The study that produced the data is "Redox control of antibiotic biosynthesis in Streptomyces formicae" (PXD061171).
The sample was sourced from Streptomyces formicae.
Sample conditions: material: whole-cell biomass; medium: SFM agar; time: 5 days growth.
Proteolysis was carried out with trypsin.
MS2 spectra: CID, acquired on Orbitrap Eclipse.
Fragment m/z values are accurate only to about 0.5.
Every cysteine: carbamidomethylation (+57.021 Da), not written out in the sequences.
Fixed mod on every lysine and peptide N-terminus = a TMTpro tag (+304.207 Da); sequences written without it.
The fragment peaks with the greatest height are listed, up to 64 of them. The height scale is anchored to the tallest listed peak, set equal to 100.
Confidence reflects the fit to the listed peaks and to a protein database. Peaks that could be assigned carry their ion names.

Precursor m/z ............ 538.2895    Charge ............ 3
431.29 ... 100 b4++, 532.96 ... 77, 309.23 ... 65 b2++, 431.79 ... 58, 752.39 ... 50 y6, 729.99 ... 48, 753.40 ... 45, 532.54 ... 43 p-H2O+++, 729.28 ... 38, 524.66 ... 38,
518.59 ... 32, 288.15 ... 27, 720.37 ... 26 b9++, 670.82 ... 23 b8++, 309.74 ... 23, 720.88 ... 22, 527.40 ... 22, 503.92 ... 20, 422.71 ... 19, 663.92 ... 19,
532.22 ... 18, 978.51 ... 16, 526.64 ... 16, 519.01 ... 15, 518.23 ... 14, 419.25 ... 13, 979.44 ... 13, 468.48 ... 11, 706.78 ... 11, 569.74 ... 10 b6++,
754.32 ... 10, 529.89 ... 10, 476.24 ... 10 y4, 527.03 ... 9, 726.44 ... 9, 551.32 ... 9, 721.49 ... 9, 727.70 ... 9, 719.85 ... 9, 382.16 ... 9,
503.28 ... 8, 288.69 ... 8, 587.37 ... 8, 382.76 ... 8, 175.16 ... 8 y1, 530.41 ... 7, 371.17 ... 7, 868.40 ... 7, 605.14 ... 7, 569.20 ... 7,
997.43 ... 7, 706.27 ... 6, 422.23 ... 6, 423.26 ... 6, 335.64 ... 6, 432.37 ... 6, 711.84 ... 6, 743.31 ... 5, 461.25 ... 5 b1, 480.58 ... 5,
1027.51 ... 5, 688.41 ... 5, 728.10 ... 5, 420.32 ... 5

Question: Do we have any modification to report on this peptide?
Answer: No modification to report.

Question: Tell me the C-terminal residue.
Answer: Arginine, written R.

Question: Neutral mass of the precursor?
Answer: 1611.847 Da, from (m/z − 1.00728) × 3.

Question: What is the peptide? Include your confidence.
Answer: RREDFEAMVR (confidence 99%)

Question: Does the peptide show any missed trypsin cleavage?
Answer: The count is 2, after R1 and R2.